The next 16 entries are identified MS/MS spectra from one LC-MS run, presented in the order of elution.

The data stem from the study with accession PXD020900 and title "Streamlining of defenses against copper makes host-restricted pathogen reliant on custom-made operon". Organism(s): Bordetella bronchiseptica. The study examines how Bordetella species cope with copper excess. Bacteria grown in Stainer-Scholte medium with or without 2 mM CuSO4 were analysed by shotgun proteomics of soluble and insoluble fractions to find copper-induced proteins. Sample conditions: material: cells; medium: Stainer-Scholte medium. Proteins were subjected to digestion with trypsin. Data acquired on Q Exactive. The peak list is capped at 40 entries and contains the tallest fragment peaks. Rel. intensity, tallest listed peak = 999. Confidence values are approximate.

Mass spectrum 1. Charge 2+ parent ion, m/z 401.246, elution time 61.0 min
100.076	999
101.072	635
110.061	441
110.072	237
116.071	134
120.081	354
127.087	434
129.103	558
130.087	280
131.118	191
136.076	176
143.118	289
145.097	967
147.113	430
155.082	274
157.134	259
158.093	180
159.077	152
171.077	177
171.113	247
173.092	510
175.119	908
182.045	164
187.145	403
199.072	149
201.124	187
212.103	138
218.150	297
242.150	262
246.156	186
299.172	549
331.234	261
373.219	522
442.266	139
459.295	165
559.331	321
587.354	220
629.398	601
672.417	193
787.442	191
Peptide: ATGLQLAK (firm)
Labelled peaks:
100.076	999	unassigned
101.072	635	Imm-Q
110.061	441	unassigned
110.072	237	unassigned
116.071	134	unassigned
120.081	354	unassigned
127.087	434	unassigned
129.103	558	y1-H2O+
130.087	280	y1-NH3+
131.118	191	unassigned
136.076	176	unassigned
143.118	289	unassigned
145.097	967	a2+
147.113	430	y1+
155.082	274	b2-H2O+
157.134	259	unassigned
158.093	180	unassigned
159.077	152	unassigned
171.077	177	unassigned
171.113	247	unassigned
173.092	510	b2+
175.119	908	unassigned
182.045	164	unassigned
187.145	403	unassigned
199.072	149	unassigned
201.124	187	y2-NH3+
212.103	138	b3-H2O+
218.150	297	y2+
242.150	262	unassigned
246.156	186	unassigned
299.172	549	GLQ internal
331.234	261	y3+
373.219	522	unassigned
442.266	139	y4-NH3+
459.295	165	y4+
559.331	321	unassigned
587.354	220	unassigned
629.398	601	y6+
672.417	193	unassigned
787.442	191	unassigned

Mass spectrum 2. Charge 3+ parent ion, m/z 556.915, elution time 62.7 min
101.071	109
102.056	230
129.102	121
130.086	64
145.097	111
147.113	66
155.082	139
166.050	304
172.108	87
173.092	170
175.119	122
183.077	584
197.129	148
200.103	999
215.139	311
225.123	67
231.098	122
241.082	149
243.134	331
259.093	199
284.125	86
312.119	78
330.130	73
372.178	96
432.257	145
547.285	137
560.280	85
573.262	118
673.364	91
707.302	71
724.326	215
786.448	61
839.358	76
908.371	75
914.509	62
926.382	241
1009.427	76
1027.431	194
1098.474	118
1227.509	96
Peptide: EIEQADTPTM[+15.9949]FGGEK (good)
Labelled peaks:
101.071	109	Imm-Q
102.056	230	a1+
129.102	121	y1-H2O+
130.086	64	y1-NH3+
145.097	111	unassigned
147.113	66	y1+
155.082	139	unassigned
166.050	304	unassigned
172.108	87	unassigned
173.092	170	unassigned
175.119	122	unassigned
183.077	584	unassigned
197.129	148	unassigned
200.103	999	unassigned
215.139	311	a2+
225.123	67	b2-H2O+
231.098	122	unassigned
241.082	149	unassigned
243.134	331	b2+
259.093	199	unassigned
284.125	86	unassigned
312.119	78	unassigned
330.130	73	unassigned
372.178	96	b3+
432.257	145	unassigned
547.285	137	unassigned
560.280	85	unassigned
573.262	118	unassigned
673.364	91	unassigned
707.302	71	unassigned
724.326	215	unassigned
786.448	61	unassigned
839.358	76	unassigned
908.371	75	unassigned
914.509	62	unassigned
926.382	241	unassigned
1009.427	76	unassigned
1027.431	194	unassigned
1098.474	118	y10+
1227.509	96	unassigned

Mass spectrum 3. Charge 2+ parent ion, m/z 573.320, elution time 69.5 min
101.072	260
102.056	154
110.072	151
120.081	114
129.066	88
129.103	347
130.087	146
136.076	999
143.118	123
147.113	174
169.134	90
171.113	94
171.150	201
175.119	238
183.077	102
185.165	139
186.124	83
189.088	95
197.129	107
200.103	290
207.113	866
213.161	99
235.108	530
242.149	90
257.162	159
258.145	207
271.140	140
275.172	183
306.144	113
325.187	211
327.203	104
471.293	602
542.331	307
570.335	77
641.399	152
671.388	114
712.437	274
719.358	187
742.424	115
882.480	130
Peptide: AYAQAVAPVQK (firm)
Labelled peaks:
101.072	260	Imm-Q
102.056	154	unassigned
110.072	151	unassigned
120.081	114	unassigned
129.066	88	unassigned
129.103	347	y1-H2O+
130.087	146	y1-NH3+
136.076	999	Imm-Y
143.118	123	AV-CO internal
147.113	174	y1+
169.134	90	PV-CO internal
171.113	94	AV internal
171.150	201	unassigned
175.119	238	unassigned
183.077	102	unassigned
185.165	139	unassigned
186.124	83	unassigned
189.088	95	unassigned
197.129	107	PV internal
200.103	290	AQ internal
207.113	866	a2+
213.161	99	unassigned
235.108	530	b2+
242.149	90	AVA internal
257.162	159	y2-H2O+
258.145	207	y2-NH3+
271.140	140	AQA internal
275.172	183	y2+
306.144	113	b3+
325.187	211	PVQ internal
327.203	104	unassigned
471.293	602	y4+
542.331	307	y5+
570.335	77	unassigned
641.399	152	y6+
671.388	114	unassigned
712.437	274	y7+
719.358	187	unassigned
742.424	115	unassigned
882.480	130	unassigned

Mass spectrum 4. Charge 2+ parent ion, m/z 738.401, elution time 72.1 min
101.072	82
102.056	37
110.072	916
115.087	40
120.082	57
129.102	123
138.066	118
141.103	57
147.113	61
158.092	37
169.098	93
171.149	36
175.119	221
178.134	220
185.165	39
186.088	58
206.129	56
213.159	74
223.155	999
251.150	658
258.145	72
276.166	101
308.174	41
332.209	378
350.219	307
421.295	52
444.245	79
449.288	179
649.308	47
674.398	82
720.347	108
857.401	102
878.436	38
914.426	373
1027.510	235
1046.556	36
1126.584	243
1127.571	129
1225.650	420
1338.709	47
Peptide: HIVVLGHASC[+57.0215]GGIR (firm)
Labelled peaks:
101.072	82	unassigned
102.056	37	unassigned
110.072	916	Imm-H
115.087	40	unassigned
120.082	57	unassigned
129.102	123	unassigned
138.066	118	unassigned
141.103	57	unassigned
147.113	61	unassigned
158.092	37	y1-NH3+
169.098	93	unassigned
171.149	36	unassigned
175.119	221	y1+
178.134	220	unassigned
185.165	39	IV-CO internal
186.088	58	unassigned
206.129	56	unassigned
213.159	74	IV internal
223.155	999	a2+
251.150	658	b2+
258.145	72	unassigned
276.166	101	unassigned
308.174	41	LGH internal
332.209	378	b3-H2O+
350.219	307	b3+
421.295	52	a4+
444.245	79	unassigned
449.288	179	b4+
649.308	47	y6+
674.398	82	unassigned
720.347	108	y7+
857.401	102	y8+
878.436	38	unassigned
914.426	373	y9+
1027.510	235	y10+
1046.556	36	unassigned
1126.584	243	y11+
1127.571	129	unassigned
1225.650	420	y12+
1338.709	47	unassigned

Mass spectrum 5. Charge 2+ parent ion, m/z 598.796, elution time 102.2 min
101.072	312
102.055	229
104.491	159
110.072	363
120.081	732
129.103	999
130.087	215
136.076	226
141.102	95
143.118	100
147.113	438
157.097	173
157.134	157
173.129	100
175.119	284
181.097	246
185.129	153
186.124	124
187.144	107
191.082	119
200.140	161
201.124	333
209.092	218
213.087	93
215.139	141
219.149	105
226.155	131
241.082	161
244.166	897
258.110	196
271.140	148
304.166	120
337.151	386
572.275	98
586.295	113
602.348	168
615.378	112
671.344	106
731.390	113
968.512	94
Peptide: [-17.0265]-QPQEESSALPK (firm)
Labelled peaks:
101.072	312	Imm-Q
102.055	229	Imm-E
104.491	159	unassigned
110.072	363	unassigned
120.081	732	unassigned
129.103	999	y1-H2O+
130.087	215	y1-NH3+
136.076	226	unassigned
141.102	95	unassigned
143.118	100	unassigned
147.113	438	y1+
157.097	173	unassigned
157.134	157	unassigned
173.129	100	unassigned
175.119	284	unassigned
181.097	246	a2+
185.129	153	unassigned
186.124	124	unassigned
187.144	107	unassigned
191.082	119	b2-H2O+
200.140	161	unassigned
201.124	333	unassigned
209.092	218	b2+
213.087	93	unassigned
215.139	141	unassigned
219.149	105	unassigned
226.155	131	y2-H2O+
241.082	161	unassigned
244.166	897	y2+
258.110	196	unassigned
271.140	148	unassigned
304.166	120	unassigned
337.151	386	b3+
572.275	98	unassigned
586.295	113	unassigned
602.348	168	y6+
615.378	112	unassigned
671.344	106	unassigned
731.390	113	y7+
968.512	94	unassigned

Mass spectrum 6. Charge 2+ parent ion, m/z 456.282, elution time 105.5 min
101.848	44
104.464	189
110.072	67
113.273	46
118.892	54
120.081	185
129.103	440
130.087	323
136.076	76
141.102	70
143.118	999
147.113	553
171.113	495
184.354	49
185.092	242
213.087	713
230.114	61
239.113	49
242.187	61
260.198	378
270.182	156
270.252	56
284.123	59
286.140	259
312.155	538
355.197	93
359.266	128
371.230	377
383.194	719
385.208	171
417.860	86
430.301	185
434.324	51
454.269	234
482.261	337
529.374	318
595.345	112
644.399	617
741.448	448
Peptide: VAPDVAVLK (firm)
Labelled peaks:
101.848	44	unassigned
104.464	189	unassigned
110.072	67	unassigned
113.273	46	unassigned
118.892	54	unassigned
120.081	185	unassigned
129.103	440	y1-H2O+
130.087	323	y1-NH3+
136.076	76	unassigned
141.102	70	unassigned
143.118	999	a2+
147.113	553	y1+
171.113	495	b2+
184.354	49	unassigned
185.092	242	PD-CO internal
213.087	713	PD internal
230.114	61	unassigned
239.113	49	unassigned
242.187	61	y2-H2O+
260.198	378	y2+
270.182	156	VAV internal
270.252	56	unassigned
284.123	59	APD internal
286.140	259	DVA internal
312.155	538	PDV internal
355.197	93	a4+
359.266	128	y3+
371.230	377	y7++
383.194	719	b4+
385.208	171	DVAV internal
417.860	86	unassigned
430.301	185	y4+
434.324	51	unassigned
454.269	234	a5+
482.261	337	b5+
529.374	318	y5+
595.345	112	PDVAVL internal
644.399	617	y6+
741.448	448	y7+

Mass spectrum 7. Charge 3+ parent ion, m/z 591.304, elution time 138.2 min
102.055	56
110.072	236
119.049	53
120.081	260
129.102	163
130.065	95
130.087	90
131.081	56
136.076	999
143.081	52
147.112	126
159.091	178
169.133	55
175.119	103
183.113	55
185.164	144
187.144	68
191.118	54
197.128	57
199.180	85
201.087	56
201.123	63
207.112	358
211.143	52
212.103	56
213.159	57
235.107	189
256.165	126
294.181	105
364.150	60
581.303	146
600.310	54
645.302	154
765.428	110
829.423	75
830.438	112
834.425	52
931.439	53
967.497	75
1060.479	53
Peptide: YAEVGATLHGGPPEVFK (good)
Labelled peaks:
102.055	56	Imm-E
110.072	236	Imm-H
119.049	53	unassigned
120.081	260	Imm-F
129.102	163	y1-H2O+
130.065	95	unassigned
130.087	90	y1-NH3+
131.081	56	unassigned
136.076	999	Imm-Y
143.081	52	unassigned
147.112	126	y1+
159.091	178	unassigned
169.133	55	unassigned
175.119	103	unassigned
183.113	55	unassigned
185.164	144	unassigned
187.144	68	unassigned
191.118	54	unassigned
197.128	57	y3++
199.180	85	unassigned
201.087	56	AE internal
201.123	63	unassigned
207.112	358	a2+
211.143	52	unassigned
212.103	56	GGP internal
213.159	57	unassigned
235.107	189	b2+
256.165	126	unassigned
294.181	105	y2+
364.150	60	b3+
581.303	146	unassigned
600.310	54	unassigned
645.302	154	unassigned
765.428	110	unassigned
829.423	75	unassigned
830.438	112	y8+
834.425	52	unassigned
931.439	53	unassigned
967.497	75	y9+
1060.479	53	unassigned

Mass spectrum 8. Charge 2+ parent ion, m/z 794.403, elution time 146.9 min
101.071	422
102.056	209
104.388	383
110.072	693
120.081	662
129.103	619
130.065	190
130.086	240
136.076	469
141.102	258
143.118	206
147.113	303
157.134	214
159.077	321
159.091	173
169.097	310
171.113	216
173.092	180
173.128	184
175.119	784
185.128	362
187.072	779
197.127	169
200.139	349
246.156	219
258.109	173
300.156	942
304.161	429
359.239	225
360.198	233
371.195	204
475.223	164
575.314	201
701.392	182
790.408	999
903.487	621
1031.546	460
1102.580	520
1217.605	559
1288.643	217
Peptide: DALADAQISQSELAR (firm)
Labelled peaks:
101.071	422	Imm-Q
102.056	209	Imm-E
104.388	383	unassigned
110.072	693	unassigned
120.081	662	unassigned
129.103	619	unassigned
130.065	190	unassigned
130.086	240	unassigned
136.076	469	unassigned
141.102	258	unassigned
143.118	206	unassigned
147.113	303	unassigned
157.134	214	AL-CO internal
159.077	321	a2+
159.091	173	unassigned
169.097	310	unassigned
171.113	216	unassigned
173.092	180	unassigned
173.128	184	unassigned
175.119	784	y1+
185.128	362	AL internal
187.072	779	b2+
197.127	169	unassigned
200.139	349	unassigned
246.156	219	y2+
258.109	173	ADA internal
300.156	942	b3+
304.161	429	unassigned
359.239	225	y3+
360.198	233	unassigned
371.195	204	b4+
475.223	164	unassigned
575.314	201	y5+
701.392	182	unassigned
790.408	999	y7+
903.487	621	y8+
1031.546	460	y9+
1102.580	520	y10+
1217.605	559	y11+
1288.643	217	y12+

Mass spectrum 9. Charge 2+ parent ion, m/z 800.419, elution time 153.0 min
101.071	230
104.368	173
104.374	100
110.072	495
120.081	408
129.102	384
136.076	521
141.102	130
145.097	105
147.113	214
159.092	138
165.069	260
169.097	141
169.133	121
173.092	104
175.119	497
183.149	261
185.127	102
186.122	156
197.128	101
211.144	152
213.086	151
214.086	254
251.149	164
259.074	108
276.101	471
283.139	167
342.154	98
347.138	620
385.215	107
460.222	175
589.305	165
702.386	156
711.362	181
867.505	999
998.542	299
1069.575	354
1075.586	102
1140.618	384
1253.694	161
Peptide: M[+15.9949]QALAAMPAPVAASVR (good)
Labelled peaks:
101.071	230	Imm-Q
104.368	173	unassigned
104.374	100	unassigned
110.072	495	unassigned
120.081	408	unassigned
129.102	384	unassigned
136.076	521	unassigned
141.102	130	PA-CO internal
145.097	105	unassigned
147.113	214	unassigned
159.092	138	unassigned
165.069	260	unassigned
169.097	141	PA internal
169.133	121	PV-CO internal
173.092	104	unassigned
175.119	497	y1+
183.149	261	unassigned
185.127	102	AL internal
186.122	156	unassigned
197.128	101	PV internal
211.144	152	unassigned
213.086	151	unassigned
214.086	254	unassigned
251.149	164	unassigned
259.074	108	b2-NH3+
276.101	471	b2+
283.139	167	b3-CH4SO+
342.154	98	unassigned
347.138	620	b3+
385.215	107	unassigned
460.222	175	b4+
589.305	165	unassigned
702.386	156	unassigned
711.362	181	unassigned
867.505	999	y9+
998.542	299	y10+
1069.575	354	y11+
1075.586	102	unassigned
1140.618	384	y12+
1253.694	161	y13+

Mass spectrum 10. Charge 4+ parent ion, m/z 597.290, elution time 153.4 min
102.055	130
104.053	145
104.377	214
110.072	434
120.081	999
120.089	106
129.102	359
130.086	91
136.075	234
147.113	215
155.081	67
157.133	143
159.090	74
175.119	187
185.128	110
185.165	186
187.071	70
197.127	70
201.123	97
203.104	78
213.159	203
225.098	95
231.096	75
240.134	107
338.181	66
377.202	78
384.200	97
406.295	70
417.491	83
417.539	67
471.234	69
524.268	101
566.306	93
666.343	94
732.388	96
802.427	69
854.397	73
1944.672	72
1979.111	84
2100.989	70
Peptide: VFHSLFATEDQKEGMAAFTEK (good)
Labelled peaks:
102.055	130	Imm-E
104.053	145	Imm-M
104.377	214	unassigned
110.072	434	Imm-H
120.081	999	Imm-F
120.089	106	unassigned
129.102	359	y1-H2O+
130.086	91	y1-NH3+
136.075	234	unassigned
147.113	215	y1+
155.081	67	unassigned
157.133	143	unassigned
159.090	74	unassigned
175.119	187	unassigned
185.128	110	unassigned
185.165	186	unassigned
187.071	70	EG internal
197.127	70	unassigned
201.123	97	SL internal
203.104	78	TE-CO internal
213.159	203	unassigned
225.098	95	HS internal
231.096	75	TE internal
240.134	107	unassigned
338.181	66	HSL internal
377.202	78	y3+
384.200	97	b3+
406.295	70	unassigned
417.491	83	unassigned
417.539	67	unassigned
471.234	69	b4+
524.268	101	y4+
566.306	93	b5-H2O+
666.343	94	y6+
732.388	96	unassigned
802.427	69	b7+
854.397	73	y8+
1944.672	72	unassigned
1979.111	84	unassigned
2100.989	70	unassigned

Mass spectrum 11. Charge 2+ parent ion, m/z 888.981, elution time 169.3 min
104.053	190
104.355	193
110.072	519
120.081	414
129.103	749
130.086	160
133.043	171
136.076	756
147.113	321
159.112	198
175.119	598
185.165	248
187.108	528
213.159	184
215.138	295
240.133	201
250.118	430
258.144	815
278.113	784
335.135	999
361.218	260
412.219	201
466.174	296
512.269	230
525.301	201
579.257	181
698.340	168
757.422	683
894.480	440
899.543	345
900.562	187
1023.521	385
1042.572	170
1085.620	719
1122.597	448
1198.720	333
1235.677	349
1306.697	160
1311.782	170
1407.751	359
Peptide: NYGMLIGEPTAELIKK (good)
Labelled peaks:
104.053	190	Imm-M
104.355	193	unassigned
110.072	519	unassigned
120.081	414	unassigned
129.103	749	y1-H2O+
130.086	160	y1-NH3+
133.043	171	unassigned
136.076	756	Imm-Y
147.113	321	y1+
159.112	198	unassigned
175.119	598	unassigned
185.165	248	unassigned
187.108	528	unassigned
213.159	184	unassigned
215.138	295	unassigned
240.133	201	unassigned
250.118	430	a2+
258.144	815	unassigned
278.113	784	b2+
335.135	999	b3+
361.218	260	unassigned
412.219	201	unassigned
466.174	296	b4+
512.269	230	PTAEL internal
525.301	201	unassigned
579.257	181	b5+
698.340	168	unassigned
757.422	683	unassigned
894.480	440	unassigned
899.543	345	y8+
900.562	187	unassigned
1023.521	385	unassigned
1042.572	170	unassigned
1085.620	719	y10+
1122.597	448	unassigned
1198.720	333	unassigned
1235.677	349	unassigned
1306.697	160	unassigned
1311.782	170	y12+
1407.751	359	unassigned
Another precursor seems to contribute: SVAITAIVEHPALDSVR, 2+, precursor 889.49. Ions: y1+ 175.12, b2+ 187.11, b3+ 258.14, y3+ 361.22, y7+ 757.42, y8+ 894.48, y9+ 1023.52, y11+ 1235.68, y13+ 1407.75

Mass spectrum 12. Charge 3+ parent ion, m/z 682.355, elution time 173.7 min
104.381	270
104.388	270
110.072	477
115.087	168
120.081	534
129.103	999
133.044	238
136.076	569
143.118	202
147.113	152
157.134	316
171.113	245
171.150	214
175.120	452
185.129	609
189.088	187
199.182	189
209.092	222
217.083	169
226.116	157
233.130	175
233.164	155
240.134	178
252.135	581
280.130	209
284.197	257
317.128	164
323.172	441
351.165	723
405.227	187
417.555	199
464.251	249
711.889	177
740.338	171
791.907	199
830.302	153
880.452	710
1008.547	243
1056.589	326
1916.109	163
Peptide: [-17.0265]-QPAALC[+57.0215]GVSGIKPTYGTVSR (good)
Labelled peaks:
104.381	270	unassigned
104.388	270	unassigned
110.072	477	unassigned
115.087	168	unassigned
120.081	534	unassigned
129.103	999	unassigned
133.044	238	Imm-C(cam)
136.076	569	Imm-Y
143.118	202	unassigned
147.113	152	unassigned
157.134	316	unassigned
171.113	245	unassigned
171.150	214	unassigned
175.120	452	y1+
185.129	609	unassigned
189.088	187	unassigned
199.182	189	unassigned
209.092	222	b2+
217.083	169	unassigned
226.116	157	unassigned
233.130	175	unassigned
233.164	155	unassigned
240.134	178	PAA internal
252.135	581	a3+
280.130	209	b3+
284.197	257	unassigned
317.128	164	C[+57.0215]GV internal
323.172	441	a4+
351.165	723	b4+
405.227	187	unassigned
417.555	199	unassigned
464.251	249	b5+
711.889	177	unassigned
740.338	171	unassigned
791.907	199	unassigned
830.302	153	unassigned
880.452	710	y8+
1008.547	243	y9+
1056.589	326	unassigned
1916.109	163	unassigned

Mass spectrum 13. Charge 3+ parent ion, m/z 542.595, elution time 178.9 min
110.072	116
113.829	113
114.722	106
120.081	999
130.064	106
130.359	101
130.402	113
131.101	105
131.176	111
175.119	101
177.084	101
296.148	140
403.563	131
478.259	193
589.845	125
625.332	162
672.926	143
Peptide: HWNDTLFSFTTTR (good)
Labelled peaks:
110.072	116	Imm-H
113.829	113	unassigned
114.722	106	unassigned
120.081	999	Imm-F
130.064	106	unassigned
130.359	101	unassigned
130.402	113	unassigned
131.101	105	unassigned
131.176	111	unassigned
175.119	101	y1+
177.084	101	unassigned
296.148	140	a2+
403.563	131	unassigned
478.259	193	y4+
589.845	125	unassigned
625.332	162	y5+
672.926	143	unassigned

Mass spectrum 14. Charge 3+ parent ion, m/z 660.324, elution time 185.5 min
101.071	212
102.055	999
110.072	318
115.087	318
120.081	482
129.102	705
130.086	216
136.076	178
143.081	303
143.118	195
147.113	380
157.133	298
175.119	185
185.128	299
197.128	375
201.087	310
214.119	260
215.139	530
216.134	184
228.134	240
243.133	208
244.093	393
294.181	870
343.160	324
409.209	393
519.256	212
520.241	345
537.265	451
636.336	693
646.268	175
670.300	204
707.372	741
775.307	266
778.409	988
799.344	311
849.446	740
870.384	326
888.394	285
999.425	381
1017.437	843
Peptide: ELSKDDEAELAAAVQDFK (firm)
Labelled peaks:
101.071	212	Imm-Q
102.055	999	a1+
110.072	318	unassigned
115.087	318	AA-CO internal
120.081	482	Imm-F
129.102	705	y1-H2O+
130.086	216	y1-NH3+
136.076	178	unassigned
143.081	303	AA internal
143.118	195	unassigned
147.113	380	y1+
157.133	298	LA-CO internal
175.119	185	unassigned
185.128	299	LA internal
197.128	375	unassigned
201.087	310	EA internal
214.119	260	AAA internal
215.139	530	a2+
216.134	184	SK internal
228.134	240	VQ internal
243.133	208	b2+
244.093	393	QD internal
294.181	870	y2+
343.160	324	VQD internal
409.209	393	y3+
519.256	212	y4-H2O+
520.241	345	y4-NH3+
537.265	451	y4+
636.336	693	y5+
646.268	175	unassigned
670.300	204	b6-H2O+
707.372	741	y6+
775.307	266	unassigned
778.409	988	y7+
799.344	311	b7-H2O+
849.446	740	y8+
870.384	326	b8-H2O+
888.394	285	b8+
999.425	381	b9-H2O+
1017.437	843	b9+

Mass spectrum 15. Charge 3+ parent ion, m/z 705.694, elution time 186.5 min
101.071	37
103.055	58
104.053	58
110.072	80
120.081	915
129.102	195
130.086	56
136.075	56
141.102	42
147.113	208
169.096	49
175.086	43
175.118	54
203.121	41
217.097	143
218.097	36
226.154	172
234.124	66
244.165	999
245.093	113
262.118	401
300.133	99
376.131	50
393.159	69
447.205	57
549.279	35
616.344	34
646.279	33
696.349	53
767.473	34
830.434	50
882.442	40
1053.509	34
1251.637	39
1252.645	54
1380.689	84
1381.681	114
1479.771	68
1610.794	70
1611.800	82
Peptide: FNMVEQQIRPWDVLDPK (good)
Labelled peaks:
101.071	37	Imm-Q
103.055	58	unassigned
104.053	58	Imm-M
110.072	80	unassigned
120.081	915	Imm-F
129.102	195	y1-H2O+
130.086	56	y1-NH3+
136.075	56	unassigned
141.102	42	unassigned
147.113	208	y1+
169.096	49	unassigned
175.086	43	unassigned
175.118	54	unassigned
203.121	41	unassigned
217.097	143	unassigned
218.097	36	unassigned
226.154	172	y2-H2O+
234.124	66	a2+
244.165	999	y2+
245.093	113	b2-NH3+
262.118	401	b2+
300.133	99	unassigned
376.131	50	b3-NH3+
393.159	69	b3+
447.205	57	unassigned
549.279	35	unassigned
616.344	34	unassigned
646.279	33	unassigned
696.349	53	unassigned
767.473	34	unassigned
830.434	50	unassigned
882.442	40	unassigned
1053.509	34	unassigned
1251.637	39	unassigned
1252.645	54	unassigned
1380.689	84	unassigned
1381.681	114	unassigned
1479.771	68	unassigned
1610.794	70	unassigned
1611.800	82	unassigned

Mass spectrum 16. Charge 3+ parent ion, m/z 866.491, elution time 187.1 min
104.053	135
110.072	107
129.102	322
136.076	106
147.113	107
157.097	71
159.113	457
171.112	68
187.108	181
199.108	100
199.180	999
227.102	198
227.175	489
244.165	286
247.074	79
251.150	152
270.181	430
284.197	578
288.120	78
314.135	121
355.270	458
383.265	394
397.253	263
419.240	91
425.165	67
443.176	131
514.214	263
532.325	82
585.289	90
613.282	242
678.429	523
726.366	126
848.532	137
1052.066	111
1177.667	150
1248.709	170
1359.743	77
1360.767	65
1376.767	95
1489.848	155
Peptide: LIGVIPESEAVLQASNQGLPAIHLK (good)
Labelled peaks:
104.053	135	unassigned
110.072	107	Imm-H
129.102	322	y1-H2O+
136.076	106	unassigned
147.113	107	y1+
157.097	71	GV internal
159.113	457	unassigned
171.112	68	IG internal
187.108	181	unassigned
199.108	100	PE-CO internal
199.180	999	a2+
227.102	198	PE internal
227.175	489	b2+
244.165	286	unassigned
247.074	79	unassigned
251.150	152	IH internal
270.181	430	IGV internal
284.197	578	b3+
288.120	78	SEA internal
314.135	121	PES internal
355.270	458	a4+
383.265	394	b4+
397.253	263	y3+
419.240	91	PAIH internal
425.165	67	unassigned
443.176	131	PESE internal
514.214	263	PESEA internal
532.325	82	PAIHL internal
585.289	90	unassigned
613.282	242	PESEAV internal
678.429	523	y6+
726.366	126	unassigned
848.532	137	y8+
1052.066	111	unassigned
1177.667	150	y11+
1248.709	170	y12+
1359.743	77	y13-NH3+
1360.767	65	unassigned
1376.767	95	y13+
1489.848	155	y14+